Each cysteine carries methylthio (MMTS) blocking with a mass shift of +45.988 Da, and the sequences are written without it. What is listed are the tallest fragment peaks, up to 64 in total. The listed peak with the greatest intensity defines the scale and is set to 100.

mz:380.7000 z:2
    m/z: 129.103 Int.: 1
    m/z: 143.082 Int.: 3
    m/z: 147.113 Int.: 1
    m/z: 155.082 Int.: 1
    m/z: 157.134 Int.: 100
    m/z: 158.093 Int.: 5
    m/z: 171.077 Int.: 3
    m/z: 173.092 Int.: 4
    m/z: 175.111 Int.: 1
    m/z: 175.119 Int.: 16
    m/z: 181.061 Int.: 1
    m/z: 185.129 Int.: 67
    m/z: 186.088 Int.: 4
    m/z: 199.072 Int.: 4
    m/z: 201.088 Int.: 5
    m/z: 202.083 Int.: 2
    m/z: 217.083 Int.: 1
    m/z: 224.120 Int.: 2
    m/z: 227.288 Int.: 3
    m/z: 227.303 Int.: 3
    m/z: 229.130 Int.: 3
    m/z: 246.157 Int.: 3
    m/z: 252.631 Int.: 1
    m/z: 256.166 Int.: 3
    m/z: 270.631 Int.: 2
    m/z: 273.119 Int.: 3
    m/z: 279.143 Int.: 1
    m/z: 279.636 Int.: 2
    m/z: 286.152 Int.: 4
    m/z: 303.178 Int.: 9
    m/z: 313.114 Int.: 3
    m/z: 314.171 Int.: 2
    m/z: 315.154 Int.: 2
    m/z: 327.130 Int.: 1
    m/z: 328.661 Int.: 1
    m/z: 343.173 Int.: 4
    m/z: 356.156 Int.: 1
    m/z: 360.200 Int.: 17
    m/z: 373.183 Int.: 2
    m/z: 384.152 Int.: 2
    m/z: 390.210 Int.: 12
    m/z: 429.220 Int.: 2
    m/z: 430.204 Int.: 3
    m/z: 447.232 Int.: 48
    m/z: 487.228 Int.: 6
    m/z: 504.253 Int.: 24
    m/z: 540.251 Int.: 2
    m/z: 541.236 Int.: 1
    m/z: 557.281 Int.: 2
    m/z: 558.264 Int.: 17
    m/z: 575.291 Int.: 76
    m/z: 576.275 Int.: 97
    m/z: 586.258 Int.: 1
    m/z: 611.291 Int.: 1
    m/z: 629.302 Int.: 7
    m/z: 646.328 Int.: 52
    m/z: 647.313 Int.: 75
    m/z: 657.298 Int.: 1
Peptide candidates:
1. LAESGGAR (very strong, 99%)
Modifications: none
Formula: C30H53N11O12
Error: -2.7 ppm
Share of listed intensity explained: 70%
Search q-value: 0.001
Observed mass: 759.385 Da
Order taken from the database: none
Fragment annotation:
- a2, 157.134
- y6, 576.275
- y7, 647.313
- b2, 185.129
- y5, 447.232
- y4, 360.200
- y6-H2O, 558.264
- y1, 175.119
- y3, 303.178
- y7-H2O, 629.302
- y1-NH3, 158.093
- int AE, 201.088
- int AE-CO, 173.092
- y3-NH3, 286.152
- y4-NH3, 343.173
- int ES-H2O, 199.072
- int GGA, 186.088
- y5-NH3, 430.204
- y2-NH3, 229.130
- y2, 246.157
- int SGGA, 273.119
- int SGG, 202.083
- y6-H2O²⁺, 279.636
- y5²⁺, 224.120
- y7-H2O²⁺, 315.154
- b3, 314.171
- y5-H2O, 429.220
- int ES, 217.083

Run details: In terms of species, the sample is from Arabidopsis thaliana. Sample conditions: strain: Col-0; material: seedlings, 7-day-old; extract: streptavidin pull-down of biotinylated proteins, on-bead trypsin digest. Cleavage enzyme: trypsin. Data were collected with HCD fragmentation on Orbitrap Exploris 480.